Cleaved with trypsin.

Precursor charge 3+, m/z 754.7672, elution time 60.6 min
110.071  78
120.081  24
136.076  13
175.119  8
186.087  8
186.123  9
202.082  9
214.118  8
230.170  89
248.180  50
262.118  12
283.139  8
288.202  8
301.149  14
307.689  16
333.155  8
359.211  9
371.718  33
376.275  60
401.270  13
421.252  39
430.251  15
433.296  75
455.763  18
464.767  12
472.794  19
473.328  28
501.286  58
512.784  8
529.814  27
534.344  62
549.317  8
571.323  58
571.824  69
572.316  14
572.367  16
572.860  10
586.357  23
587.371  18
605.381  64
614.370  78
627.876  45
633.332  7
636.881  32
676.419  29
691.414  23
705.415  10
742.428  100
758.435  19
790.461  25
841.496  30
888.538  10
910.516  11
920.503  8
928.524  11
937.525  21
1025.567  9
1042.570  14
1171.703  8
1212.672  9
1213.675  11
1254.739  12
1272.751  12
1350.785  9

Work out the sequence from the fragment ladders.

Since the precursor at m/z 754.7672 has charge 3+, its neutral mass is 2261.280 Da.

Start at 19.018 (water plus a proton) and follow the y series from the C-terminus:
y1 376.275: +357.257 = K(+229.16)
y2 433.296: +57.021 = G
y3 534.344: +101.048 = T
y4 605.381: +71.037 = A
y5 676.419: +71.038 = A
y6 790.461: +114.042 = N
y7 937.525: +147.064 = F
Intact peptide (MH+) less the final y ion: 1324.76 = residues left unassigned

Take a proton (1.007) as the start and read the b series from the N-terminus:
b1 359.211: +358.204 = E with the terminal +229.16
b2 430.251: +71.040 = A
b3 501.286: +71.035 = A
b4 614.370: +113.084 = L/I
b5 742.428: +128.058 = Q
b6 841.496: +99.068 = V
b7 928.524: +87.028 = S
b8 1042.570: +114.046 = N
b10 1212.672: +170.102 = a gap that fits A + V, or G + L/I (order open)

Between the cleavages of b 1212.672 and y 937.525, by the precursor mass: 113.10 = L/I

Putting the steps together: [+229.1629]-EAALQVSN[170.102 Da]LFNAATGK[+229.1629]. This is not a full sequence. Each L may be isoleucine.

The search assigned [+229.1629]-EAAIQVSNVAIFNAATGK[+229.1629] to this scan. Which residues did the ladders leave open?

- VA: calculated 170.106, observed 170.102
Peptide mass: 2261.279 Da (calculated).

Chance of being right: 0.99
Ions assigned: 120.081 [Imm-F], 186.087 [internal-NA], 186.123 [internal-NV-CO], 202.082 [internal-SN], 214.118 [internal-NV], 230.170 [cleaved tag], 262.118 [internal-FN], 283.139 [internal-VSN-H2O], 301.149 [internal-VSN], 333.155 [internal-FNA], 359.211 [b1], 376.275 [y1], 430.251 [b2], 433.296 [y2], 501.286 [b3], 534.344 [y3], 587.371 [y4-H2O], 605.381 [y4], 614.370 [b4], 676.419 [y5], 742.428 [b5], 790.461 [y6], 841.496 [b6], 910.516 [b7-H2O], 920.503 [y7-NH3], 928.524 [b7], 937.525 [y7], 1042.570 [b8], 1212.672 [b10], 1213.675 [b10 M+1]